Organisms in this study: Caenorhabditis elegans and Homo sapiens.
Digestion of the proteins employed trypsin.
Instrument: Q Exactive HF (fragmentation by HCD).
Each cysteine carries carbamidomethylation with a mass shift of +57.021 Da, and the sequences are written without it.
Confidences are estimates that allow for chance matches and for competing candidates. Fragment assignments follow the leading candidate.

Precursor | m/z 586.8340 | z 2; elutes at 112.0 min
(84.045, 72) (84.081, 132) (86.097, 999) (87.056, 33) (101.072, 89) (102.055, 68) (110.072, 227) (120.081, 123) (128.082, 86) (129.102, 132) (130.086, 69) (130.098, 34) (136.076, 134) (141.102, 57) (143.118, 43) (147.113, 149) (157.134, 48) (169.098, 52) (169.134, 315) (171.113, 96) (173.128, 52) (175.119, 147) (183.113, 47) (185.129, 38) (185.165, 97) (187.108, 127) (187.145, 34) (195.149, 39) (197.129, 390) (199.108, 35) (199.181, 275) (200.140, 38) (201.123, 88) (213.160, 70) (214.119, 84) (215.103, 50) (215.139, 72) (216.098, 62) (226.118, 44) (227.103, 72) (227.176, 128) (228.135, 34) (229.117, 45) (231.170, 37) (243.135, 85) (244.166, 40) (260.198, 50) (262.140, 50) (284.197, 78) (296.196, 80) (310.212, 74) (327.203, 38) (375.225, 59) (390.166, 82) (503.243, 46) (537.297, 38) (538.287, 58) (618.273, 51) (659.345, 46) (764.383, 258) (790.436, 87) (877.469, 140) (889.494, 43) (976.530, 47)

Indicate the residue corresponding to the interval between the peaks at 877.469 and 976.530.
The match is valine (V): gap 99.061, residue mass 99.068.

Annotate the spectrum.
147.113 y1+; 262.140 y2+; 375.225 y3+; 538.287 y4+; 764.383 y6+; 877.469 y7+; 976.530 y8+; 537.297 y9++; 197.129 b2+; 296.196 b3+; 129.102 y1-H2O+; 130.086 y1-NH3+; 169.134 a2+; 185.165 internal-VL-CO; 199.108 internal-PE-CO; 201.123 internal-LD-CO; 213.160 internal-VL; 227.103 internal-PE; 229.117 internal-LD; 310.212 internal-PVL; 390.166 internal-PEY; 618.273 internal-PEYLD; 84.045 immonium E-H2O; 84.081 immonium K-NH3; 86.097 immonium L/I; 102.055 immonium E; 136.076 immonium Y

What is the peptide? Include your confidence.
VPVLPEYLDK [high]

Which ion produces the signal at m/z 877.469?
For m/z 877.469, the assignment is y7+: the last 7 residues (LPEYLDK), charge 1+.

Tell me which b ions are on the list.
b2 and b3.

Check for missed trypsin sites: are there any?
Zero missed sites.